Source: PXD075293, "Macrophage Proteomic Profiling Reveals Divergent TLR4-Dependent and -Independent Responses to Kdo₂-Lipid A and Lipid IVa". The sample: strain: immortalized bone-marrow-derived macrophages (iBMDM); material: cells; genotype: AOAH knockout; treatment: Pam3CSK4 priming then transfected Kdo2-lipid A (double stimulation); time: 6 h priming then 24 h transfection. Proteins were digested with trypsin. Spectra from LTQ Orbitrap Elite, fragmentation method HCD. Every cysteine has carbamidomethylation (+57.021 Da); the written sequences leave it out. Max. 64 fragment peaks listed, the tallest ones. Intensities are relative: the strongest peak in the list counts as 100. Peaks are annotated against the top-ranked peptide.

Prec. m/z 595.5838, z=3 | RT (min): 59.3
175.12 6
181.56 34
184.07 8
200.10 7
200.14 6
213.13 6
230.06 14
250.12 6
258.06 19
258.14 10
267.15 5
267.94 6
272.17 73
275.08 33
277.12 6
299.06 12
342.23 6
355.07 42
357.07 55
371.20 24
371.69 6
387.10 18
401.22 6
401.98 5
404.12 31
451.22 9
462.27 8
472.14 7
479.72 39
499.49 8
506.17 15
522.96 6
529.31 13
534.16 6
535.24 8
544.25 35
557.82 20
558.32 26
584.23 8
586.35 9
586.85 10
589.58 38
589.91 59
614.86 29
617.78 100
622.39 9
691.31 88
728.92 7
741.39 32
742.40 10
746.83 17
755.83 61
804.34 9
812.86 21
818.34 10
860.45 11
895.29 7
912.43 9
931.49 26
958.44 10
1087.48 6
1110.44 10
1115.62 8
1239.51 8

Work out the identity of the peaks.
175.12 is y1 +R, 272.17 is y2 +P, 401.22 is y3 +E, 529.31 is y4 +K, 741.39 is y6 +PD, 371.20 is y6(2+), 451.22 is y7(2+) +C, 958.44 is y8 +G, 479.72 is y8(2+), 1087.48 is y9 +E, 544.25 is y9(2+), 617.78 is y10(2+) +F, 691.31 is y11(2+) +F, 755.83 is y12(2+) +E, 812.86 is y13(2+) +N, 275.08 is b2 +CN, 404.12 is b3 +E, 535.24 is y9-H2O(2+), 746.83 is y12-H2O(2+), 804.34 is y13-NH3(2+), 258.06 is b2-NH3, 387.10 is b3-NH3, 534.16 is b4-NH3, 589.58 is p-H2O(3+), 589.91 is p-NH3(3+), 258.14 is internal KE, 277.12 is internal EF

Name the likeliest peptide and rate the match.
CNEFFEGCPDKEPR
Estimated probability: 99%

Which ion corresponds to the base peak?
The m/z 617.78 peak is y10(2+), meaning the last 10 residues (FEGCPDKEPR), charge 2+.

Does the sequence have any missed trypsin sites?
The sequence shows 1: after K11.

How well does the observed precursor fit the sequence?
Error in ppm: +0.1 (calculated m/z 595.5837).